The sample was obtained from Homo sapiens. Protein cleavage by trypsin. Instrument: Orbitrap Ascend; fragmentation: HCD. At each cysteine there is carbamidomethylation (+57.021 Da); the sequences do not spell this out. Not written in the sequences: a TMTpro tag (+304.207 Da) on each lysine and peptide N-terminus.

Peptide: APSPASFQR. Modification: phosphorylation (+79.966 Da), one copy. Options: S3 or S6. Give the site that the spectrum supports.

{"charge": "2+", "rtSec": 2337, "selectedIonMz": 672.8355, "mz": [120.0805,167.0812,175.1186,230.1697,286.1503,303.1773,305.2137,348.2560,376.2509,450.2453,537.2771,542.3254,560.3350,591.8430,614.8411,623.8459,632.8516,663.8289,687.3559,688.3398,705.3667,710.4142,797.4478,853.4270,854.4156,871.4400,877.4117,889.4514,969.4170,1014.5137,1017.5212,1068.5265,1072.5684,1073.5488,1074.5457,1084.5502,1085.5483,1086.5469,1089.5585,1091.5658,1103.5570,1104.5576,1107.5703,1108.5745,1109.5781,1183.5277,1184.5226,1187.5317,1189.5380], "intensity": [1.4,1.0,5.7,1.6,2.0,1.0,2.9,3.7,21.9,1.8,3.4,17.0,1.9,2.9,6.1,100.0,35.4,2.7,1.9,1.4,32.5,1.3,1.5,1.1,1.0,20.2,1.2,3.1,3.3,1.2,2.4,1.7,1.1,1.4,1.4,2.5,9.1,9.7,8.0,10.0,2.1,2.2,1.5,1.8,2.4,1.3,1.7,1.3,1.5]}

The ions y4+ at 537.2771 and y6+ at 705.3667 fit S3 and not S6. APS(ph)PASFQR, modified at S3.

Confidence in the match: 99%
Peak identities: 120.08 imm F, 175.12 y1+, 286.15 y2-NH3+, 303.18 y2+, 305.21 tag ion, 348.26 a1+, 376.25 b1+, 450.25 y3+, 537.28 y4+, 542.33 b3-H3PO4+, 623.85 parent-H3PO4++, 663.83 parent-H2O++, 687.36 y6-H2O+, 688.34 y6-NH3+, 705.37 y6+, 710.41 b5-H3PO4+, 797.45 b6-H3PO4+, 871.44 y8-H3PO4+, 877.41 b6-H2O+, 969.42 y8+, 1072.57 b8-H3PO4+